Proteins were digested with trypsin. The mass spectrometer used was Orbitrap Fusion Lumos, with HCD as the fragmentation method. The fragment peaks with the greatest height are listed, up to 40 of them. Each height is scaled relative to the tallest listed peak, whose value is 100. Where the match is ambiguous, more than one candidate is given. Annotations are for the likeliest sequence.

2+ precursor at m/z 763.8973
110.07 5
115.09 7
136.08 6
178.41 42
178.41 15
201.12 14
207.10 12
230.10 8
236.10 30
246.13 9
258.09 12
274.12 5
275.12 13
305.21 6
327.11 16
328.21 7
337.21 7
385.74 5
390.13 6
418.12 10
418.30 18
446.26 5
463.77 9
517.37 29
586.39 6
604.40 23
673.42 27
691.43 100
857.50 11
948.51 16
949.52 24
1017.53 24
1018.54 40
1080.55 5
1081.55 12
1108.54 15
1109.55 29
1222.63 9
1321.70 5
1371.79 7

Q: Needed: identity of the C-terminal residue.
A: It is serine (S).

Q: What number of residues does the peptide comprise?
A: 11 residues long.

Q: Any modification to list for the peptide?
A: Yes. Modification entry: a TMTpro tag on the N-terminus, carbamidomethylation on C6 and carbamidomethylation on C7.

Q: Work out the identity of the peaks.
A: [(691.43, "b4"), (517.37, "b2"), (673.42, "b4-H2O"), (604.40, "b3"), (418.30, "b1"), (948.51, "b6"), (1108.54, "b7"), (207.10, "y2"), (418.12, "PC(+57.02)C(+57.02) internal"), (305.21, "cleaved tag"), (586.39, "b3-H2O"), (1080.55, "a7")]

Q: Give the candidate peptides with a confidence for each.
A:
1. (+304.21)-LVSSPC(+57.02)C(+57.02)IVTS (99%)

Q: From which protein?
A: Heat shock protein HSP 90-beta (HSP90AB1, P08238), residues 584 to 594 (not unique: other genes encoding it, 1).

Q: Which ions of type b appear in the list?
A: b1, b2, b3, b4, b6 and b7.